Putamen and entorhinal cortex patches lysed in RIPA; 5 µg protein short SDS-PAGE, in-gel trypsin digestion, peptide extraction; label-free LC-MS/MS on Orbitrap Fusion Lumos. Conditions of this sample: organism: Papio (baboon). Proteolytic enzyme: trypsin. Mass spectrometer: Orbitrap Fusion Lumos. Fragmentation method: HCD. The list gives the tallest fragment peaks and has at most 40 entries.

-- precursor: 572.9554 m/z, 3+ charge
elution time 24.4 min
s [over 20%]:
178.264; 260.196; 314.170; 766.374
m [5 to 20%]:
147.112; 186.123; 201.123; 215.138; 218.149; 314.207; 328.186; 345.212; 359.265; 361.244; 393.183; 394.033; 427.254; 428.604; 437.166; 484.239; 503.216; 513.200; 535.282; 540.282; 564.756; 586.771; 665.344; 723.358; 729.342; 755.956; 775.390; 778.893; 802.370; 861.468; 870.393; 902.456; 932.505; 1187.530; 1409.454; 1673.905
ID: GKSDPYHATSGALSPTK [99%]
PTMs: none
Molecular formula: C74H117N21O26
Intensity explained: 26%
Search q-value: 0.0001
Source protein: Gap junction protein (GJA1, A0A8I5NEY0)
Residues: 242-258
Measured neutral mass: 1715.844 Da
Residues whose order the peaks leave open: G1-K2, S3-D4, P5-Y6, T9-A12, L13-S14, P15-T16
Peak annotations:
y1	147.112
y3	345.212
y9	861.468
y10	932.505
y11++	535.282
y13++	665.344
y15++	766.374
b2	186.123
b7++	393.183
b12++	586.771
y3-NH3	328.186